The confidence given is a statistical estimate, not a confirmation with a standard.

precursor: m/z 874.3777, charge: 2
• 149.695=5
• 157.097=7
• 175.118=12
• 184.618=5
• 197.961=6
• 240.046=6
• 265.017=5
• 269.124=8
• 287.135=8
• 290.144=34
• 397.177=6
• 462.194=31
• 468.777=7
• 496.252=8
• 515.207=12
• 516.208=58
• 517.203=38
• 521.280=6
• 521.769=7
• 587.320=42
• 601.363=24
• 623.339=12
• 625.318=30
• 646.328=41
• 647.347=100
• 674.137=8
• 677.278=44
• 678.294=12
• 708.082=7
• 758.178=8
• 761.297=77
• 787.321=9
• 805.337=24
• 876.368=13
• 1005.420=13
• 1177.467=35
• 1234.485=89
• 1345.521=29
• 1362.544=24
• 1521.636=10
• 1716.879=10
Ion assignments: 157.10 b2+; 175.12 y1+; 269.12 GTQ-H2O internal; 287.14 GTQ internal; 290.14 y2+; 462.19 y4+; 496.25 b6-H2O+; 677.28 y6+; 787.32 y7-H2O+; 805.34 y7+; 876.37 y8+; 1005.42 y9+; 1177.47 y11+; 1234.49 y12+; 1345.52 y13-NH3+; 1362.54 y13+
What it could be:
#1 VGAGTQGGDEAQSQGDDR (0.99)
Mods: none; Theoretical neutral mass: 1746.7405 Da; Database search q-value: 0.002; From protein: E3 ubiquitin-protein ligase TRIM56 (Trim56, A6J044); Location: 383-400; Organism: Rattus norvegicus; Measured neutral mass: 1746.741 Da

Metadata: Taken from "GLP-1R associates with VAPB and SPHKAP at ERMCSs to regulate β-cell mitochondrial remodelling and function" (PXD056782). Source organism: Rattus norvegicus. Recorded for this sample: material: beta cell line (insulinoma cells); extract: anti-FLAG co-immunoprecipitate, on-bead tryptic digest. Peptides were generated by digestion with trypsin. For these measurements the instrument was Q Exactive and fragmentation was done by HCD.